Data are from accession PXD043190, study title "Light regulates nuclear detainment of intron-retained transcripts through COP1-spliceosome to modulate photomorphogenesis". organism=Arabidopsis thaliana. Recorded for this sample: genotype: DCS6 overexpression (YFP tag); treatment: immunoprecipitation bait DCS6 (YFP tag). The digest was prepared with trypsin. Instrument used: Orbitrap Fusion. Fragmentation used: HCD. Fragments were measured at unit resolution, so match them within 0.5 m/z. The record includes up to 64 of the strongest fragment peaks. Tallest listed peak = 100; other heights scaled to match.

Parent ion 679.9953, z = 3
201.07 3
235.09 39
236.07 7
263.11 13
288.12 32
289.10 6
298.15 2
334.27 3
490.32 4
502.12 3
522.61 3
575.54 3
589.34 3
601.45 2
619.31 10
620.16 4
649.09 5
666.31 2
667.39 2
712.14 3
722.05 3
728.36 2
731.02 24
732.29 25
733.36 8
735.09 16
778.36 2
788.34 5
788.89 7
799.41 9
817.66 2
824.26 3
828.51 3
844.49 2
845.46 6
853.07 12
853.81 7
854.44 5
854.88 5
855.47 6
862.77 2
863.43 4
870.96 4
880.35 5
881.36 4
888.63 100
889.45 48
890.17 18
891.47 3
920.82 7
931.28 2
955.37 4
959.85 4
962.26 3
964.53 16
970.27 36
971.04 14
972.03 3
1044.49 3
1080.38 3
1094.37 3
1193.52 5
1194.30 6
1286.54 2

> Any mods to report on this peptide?
No, nothing to report.

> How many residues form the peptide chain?
17 residues long.

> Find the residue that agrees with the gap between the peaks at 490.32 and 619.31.
With a residue mass of 129.04, glutamate (E) matches the gap of 128.99.

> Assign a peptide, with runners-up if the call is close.
VYAEDERSENILESDLR - 99%

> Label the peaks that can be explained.
235.09: a2; 263.11: b2; 288.12: y2; 334.27: b3; 490.32: y4; 619.31: y5; 620.16: y5 13C; 666.31: y11++; 731.02: y12++; 732.29: y6; 733.36: y6 13C; 788.34: y13++; 845.46: y7; 853.07: y14++; 863.43: b7; 888.63: y15++; 970.27: y16++; 1193.52: b10

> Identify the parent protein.
Zinc finger CCCH domain-containing protein 17 (At2g02160, Q9ZUM0), residues 349 to 365 (shared; other genes: 4).